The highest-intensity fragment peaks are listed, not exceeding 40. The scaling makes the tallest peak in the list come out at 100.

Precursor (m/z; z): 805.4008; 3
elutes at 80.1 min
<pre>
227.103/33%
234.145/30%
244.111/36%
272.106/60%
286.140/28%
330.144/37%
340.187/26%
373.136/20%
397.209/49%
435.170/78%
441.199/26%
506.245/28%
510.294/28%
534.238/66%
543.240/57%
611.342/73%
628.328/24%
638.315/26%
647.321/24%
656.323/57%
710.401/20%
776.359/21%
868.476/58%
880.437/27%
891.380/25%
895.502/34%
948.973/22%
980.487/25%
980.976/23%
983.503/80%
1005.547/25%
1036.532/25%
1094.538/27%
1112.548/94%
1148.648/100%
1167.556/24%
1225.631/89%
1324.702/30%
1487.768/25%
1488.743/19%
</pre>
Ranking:
#1 AADDLGIPC(pam)YVLEDGTVTLYSK (75%)
Precursor neutral mass: 2413.181 Da
Ion assignments: 1112.55 = y10 | 1225.63 = y11 | 983.50 = y9 | 435.17 = int. PC(pam)Y | 611.34 = y5 | 534.24 = int. PC(pam)YV | 272.11 = int. PC(pam) | 868.48 = y8 | 656.32 = b7 | 543.24 = b6 | 397.21 = y3 | 244.11 = int. PC(pam)-CO | 234.15 = y2 | 1324.70 = y12 | 510.29 = y4 | 286.14 = int. DLG | 1094.54 = y10-H2O | 638.32 = b7-H2O | 1487.77 = y13 | 628.33 = a7 | 647.32 = int. PC(pam)YVL | 710.40 = y6 | 373.14 = b4

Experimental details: The sample material stems from Segatella baroniae B14. Sample details: strain: B14; material: cells; medium: M2-B. Proteins were subjected to digestion with trypsin. Spectra were recorded on Q Exactive HF using HCD fragmentation.